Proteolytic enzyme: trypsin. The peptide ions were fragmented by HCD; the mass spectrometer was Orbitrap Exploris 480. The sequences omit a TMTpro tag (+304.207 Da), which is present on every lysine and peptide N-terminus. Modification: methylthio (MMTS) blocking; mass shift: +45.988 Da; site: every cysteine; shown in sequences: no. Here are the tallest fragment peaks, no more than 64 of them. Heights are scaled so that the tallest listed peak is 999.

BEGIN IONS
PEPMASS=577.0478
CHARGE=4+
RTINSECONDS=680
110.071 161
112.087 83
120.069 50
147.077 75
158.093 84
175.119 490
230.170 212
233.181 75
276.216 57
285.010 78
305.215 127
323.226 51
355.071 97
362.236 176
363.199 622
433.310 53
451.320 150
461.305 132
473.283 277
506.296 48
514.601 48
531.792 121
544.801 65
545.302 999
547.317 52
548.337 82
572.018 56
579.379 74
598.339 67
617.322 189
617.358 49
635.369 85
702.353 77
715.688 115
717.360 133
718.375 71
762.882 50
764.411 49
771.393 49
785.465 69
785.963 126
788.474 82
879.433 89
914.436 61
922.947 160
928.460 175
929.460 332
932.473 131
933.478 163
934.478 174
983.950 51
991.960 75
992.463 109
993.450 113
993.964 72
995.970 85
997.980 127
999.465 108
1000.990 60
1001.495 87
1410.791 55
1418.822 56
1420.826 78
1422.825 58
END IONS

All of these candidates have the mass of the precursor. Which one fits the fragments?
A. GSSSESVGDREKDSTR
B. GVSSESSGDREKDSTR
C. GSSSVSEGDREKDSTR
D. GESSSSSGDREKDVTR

B, that is, GVSSESSGDREKDSTR. b and y ions that find a matching peak: 4 for A, 12 for B, 4 for C and 2 for D.

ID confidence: 99%
Interpreted peaks: 175.119 = y1, 363.199 = y3, 598.339 = y7++, 771.393 = y11++, 514.601 = y11+++, 879.433 = y13++, 922.947 = y14++, 362.236 = b1, 461.305 = b2, 548.337 = b3, 635.369 = b4, 764.411 = b5, 158.093 = y1-NH3, 762.882 = y11-NH3++, 914.436 = y14-NH3++, 617.358 = b4-H2O, 433.310 = a2, 112.087 = imm(R-NH3), 305.215 = tag ion